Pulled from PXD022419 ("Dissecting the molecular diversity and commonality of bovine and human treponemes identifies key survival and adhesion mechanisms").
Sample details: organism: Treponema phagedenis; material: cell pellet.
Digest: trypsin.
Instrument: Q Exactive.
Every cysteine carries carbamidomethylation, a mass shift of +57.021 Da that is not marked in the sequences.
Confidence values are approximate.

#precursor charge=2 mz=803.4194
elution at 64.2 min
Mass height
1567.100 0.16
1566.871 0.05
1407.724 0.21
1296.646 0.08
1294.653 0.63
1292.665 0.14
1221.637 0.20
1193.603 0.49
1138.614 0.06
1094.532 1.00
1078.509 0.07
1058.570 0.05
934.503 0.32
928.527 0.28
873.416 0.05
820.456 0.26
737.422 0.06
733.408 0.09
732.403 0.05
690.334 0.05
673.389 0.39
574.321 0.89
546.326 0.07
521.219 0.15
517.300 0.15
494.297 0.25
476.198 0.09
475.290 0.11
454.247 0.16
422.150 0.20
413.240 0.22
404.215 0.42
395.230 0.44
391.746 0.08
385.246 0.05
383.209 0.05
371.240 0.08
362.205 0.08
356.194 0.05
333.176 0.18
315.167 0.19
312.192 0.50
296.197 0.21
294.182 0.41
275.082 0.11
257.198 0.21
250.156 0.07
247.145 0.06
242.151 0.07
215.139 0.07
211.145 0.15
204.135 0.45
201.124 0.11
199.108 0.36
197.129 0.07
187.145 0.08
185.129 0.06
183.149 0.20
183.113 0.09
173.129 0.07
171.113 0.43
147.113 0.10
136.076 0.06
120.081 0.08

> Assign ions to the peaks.
147.11  y_1
204.14  y_2
333.18  y_3
404.22  y_4
517.30  y_5
574.32  y_6
673.39  y_7
820.46  y_8
934.50  y_9
1094.53  y_10
1193.60  y_11
1294.65  y_12
1407.72  y_13
199.11  b_2
312.19  b_3
413.24  b_4
315.17  y_3-H2O
294.18  b_3-H2O
395.23  b_4-H2O
494.30  b_5-H2O
171.11  a_2
183.15  int PL-CO
185.13  int LA
187.15  int LT-CO
197.13  int LT-H2O
211.15  int PL
215.14  int LT
242.15  int GLA
247.15  int FV
275.08  int CN
422.15  int CNF
521.22  int VCNF
120.08  imm F

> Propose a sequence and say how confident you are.
TPLTVCNFVGLAEGK (secure, 99%)
Looks chimeric with: VTIAYEPVWAIGTGK [z=2] - b_2 201.12, y_4 362.21, b_4 385.25, y_5 475.29, y_6 546.33, y_7 732.40, y_9 928.53